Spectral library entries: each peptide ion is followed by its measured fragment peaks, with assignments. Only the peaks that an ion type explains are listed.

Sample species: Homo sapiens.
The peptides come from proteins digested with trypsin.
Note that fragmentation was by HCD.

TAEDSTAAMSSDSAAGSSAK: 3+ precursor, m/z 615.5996
• 102.0548 → 171 (immonium E)
• 104.0529 → 866 (immonium M)
• 129.1021 → 527 (y1-H2O)
• 130.0860 → 153 (y1-NH3)
• 145.0969 → 603 (a2)
• 147.1125 → 502 (y1)
• 173.0917 → 999 (b2)
• 520.2713 → 667 (y6)
• 591.3081 → 382 (y7)
• 658.2662 → 220 (b7-H2O)
• 676.2785 → 181 (b7)
• 678.3418 → 557 (y8)
• 729.3045 → 318 (b8-H2O)
• 747.3148 → 314 (b8)
• 793.3669 → 573 (y9)
• 880.3977 → 508 (y10)
• 967.4283 → 744 (y11)
Estimated confidence: near certain

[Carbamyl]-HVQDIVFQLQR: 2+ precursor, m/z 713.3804
• 181.0716 → 496 (b1)
• 280.1398 → 425 (b2)
• 303.1758 → 59 (y2)
• 391.1714 → 212 (b3-NH3)
• 408.1978 → 60 (b3)
• 416.2605 → 86 (y3)
• 506.1985 → 299 (b4-NH3)
• 523.2242 → 106 (b4)
• 544.3193 → 122 (y4)
• 619.2810 → 122 (b5-NH3)
• 636.3078 → 67 (b5)
• 691.3884 → 402 (y5)
• 704.8632 → 217 (p-NH3^2)
• 718.3500 → 87 (b6-NH3)
• 735.3746 → 52 (b6)
• 790.4526 → 541 (y6)
• 903.5386 → 375 (y7)
• 1018.5662 → 648 (y8)
• 1129.5978 → 141 (y9-NH3)
• 1146.6238 → 999 (y9)
• 1245.6923 → 557 (y10)
Estimated confidence: near certain

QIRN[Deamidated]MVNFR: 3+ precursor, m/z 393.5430
• 101.0715 → 46 (a1)
• 104.0534 → 75 (immonium M)
• 112.0874 → 83 (immonium R-NH3)
• 120.0812 → 260 (immonium F)
• 158.0929 → 111 (y1-NH3)
• 175.1194 → 391 (y1)
• 190.6243 → 162 (b3-H2O^2)
• 199.6295 → 222 (b3^2)
• 214.1557 → 49 (a2)
• 248.1378 → 956 (b4-H2O^2)
• 248.6289 → 90 (b4-NH3^2)
• 257.1429 → 100 (b4^2)
• 272.1364 → 77 (int(RN[Deamidated]))
• 305.1612 → 111 (y2-NH3)
• 313.6576 → 72 (b5-H2O^2)
• 322.1880 → 289 (y2)
• 381.2248 → 237 (b3-NH3)
• 385.2207 → 53 (int(IRN[Deamidated]))
• 387.5389 → 100 (p-H2O^3)
• 398.2518 → 99 (b3)
• 419.2042 → 249 (y3-NH3)
• 436.2310 → 999 (y3)
• 469.2373 → 76 (y7^2)
• 495.2675 → 54 (b4-H2O)
• 496.2519 → 980 (b4-NH3)
• 513.2783 → 208 (b4)
• 518.2742 → 56 (y4-NH3)
• 525.7805 → 97 (y8^2)
• 535.2994 → 539 (y4)
• 616.3243 → 43 (a5)
• 626.3088 → 44 (b5-H2O)
• 627.2923 → 646 (b5-NH3)
• 644.3193 → 264 (b5)
• 649.3129 → 55 (y5-NH3)
• 666.3397 → 740 (y5)
• 726.3614 → 49 (b6-NH3)
• 781.3675 → 54 (y6)
Estimated confidence: near certain

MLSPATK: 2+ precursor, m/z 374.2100
• 129.1032 → 234 (y1-H2O)
• 130.0871 → 77 (y1-NH3)
• 147.1137 → 167 (y1)
• 208.6302 → 33 (y4^2)
• 217.1384 → 999 (a2)
• 230.1512 → 69 (y2-H2O)
• 238.1204 → 70 (int(SPA-H2O))
• 245.1338 → 156 (b2)
• 248.1623 → 280 (y2)
• 252.1375 → 37 (int(PAT-H2O))
• 256.1312 → 81 (int(SPA))
• 270.1478 → 79 (int(PAT))
• 319.1986 → 105 (y3)
• 357.1783 → 121 (int(SPAT))
• 398.2431 → 50 (y4-H2O)
• 416.2537 → 426 (y4)
• 485.2762 → 173 (y5-H2O)
• 503.2863 → 890 (y5)
• 598.3663 → 113 (y6-H2O)
• 616.3703 → 452 (y6)
Estimated confidence: near certain

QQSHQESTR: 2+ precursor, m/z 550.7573
• 101.0708 → 25 (a1)
• 110.0712 → 147 (immonium H)
• 112.0869 → 15 (immonium R-NH3)
• 158.0921 → 14 (y1-NH3)
• 175.1184 → 78 (y1)
• 239.1130 → 63 (b2-H2O)
• 240.0961 → 55 (b2-NH3)
• 257.1236 → 35 (b2)
• 276.1659 → 13 (y2)
• 326.1457 → 16 (b3-H2O)
• 363.1977 → 73 (y3)
• 379.1821 → 63 (y6^2)
• 422.6980 → 63 (y7^2)
• 464.1876 → 52 (b4-NH3)
• 477.7210 → 17 (y8-H2O^2)
• 478.2169 → 33 (y8-NH3^2)
• 481.2137 → 15 (b4)
• 492.2397 → 95 (y4)
• 541.7514 → 749 (p-H2O^2)
• 542.2462 → 999 (p-NH3^2)
• 592.2485 → 41 (b5-NH3)
• 603.2745 → 21 (y5-NH3)
• 620.2975 → 135 (y5)
• 721.2910 → 25 (b6-NH3)
• 757.3549 → 60 (y6)
• 844.3885 → 182 (y7)
Estimated confidence: near certain

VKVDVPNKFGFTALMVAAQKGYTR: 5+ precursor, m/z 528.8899
• 120.0805 → 206 (immonium F)
• 143.1176 → 117 (int(VA-CO))
• 171.1120 → 147 (int(VA))
• 175.1185 → 122 (y1)
• 200.1022 → 82 (int(AQ))
• 203.1206 → 354 (int(MV-CO))
• 217.1357 → 175 (int(LM-CO))
• 228.1695 → 211 (b2)
• 231.1152 → 143 (int(MV))
• 245.1304 → 115 (int(LM))
• 271.1396 → 37 (int(AAQ))
• 276.1649 → 75 (y2)
• 302.1514 → 97 (int(MVA))
• 314.1718 → 41 (int(VDV))
• 327.2365 → 109 (b3)
• 340.1975 → 73 (int(PNK))
• 367.6993 → 157 (y6-H2O^2)
• 368.1938 → 189 (y6-NH3^2)
• 412.2239 → 308 (y7^2)
• 439.2299 → 166 (y3)
• 442.2639 → 327 (b4)
• 447.7412 → 993 (y8^2)
• 479.2194 → 37 (y4-NH3)
• 496.2494 → 930 (y4)
• 497.2754 → 999 (y9^2)
• 513.3389 → 42 (a5)
• 541.3337 → 467 (b5)
• 562.7953 → 751 (y10^2)
• 619.3389 → 278 (y11^2)
• 624.3436 → 586 (y5)
• 691.3557 → 109 (int(PNKFGF))
• 702.3830 → 78 (b13^2)
• 735.3781 → 68 (y6-NH3)
• 752.4038 → 293 (y6)
• 823.4399 → 299 (y7)
• 894.4766 → 511 (y8)
• 976.5248 → 122 (y9-NH3)
Estimated confidence: near certain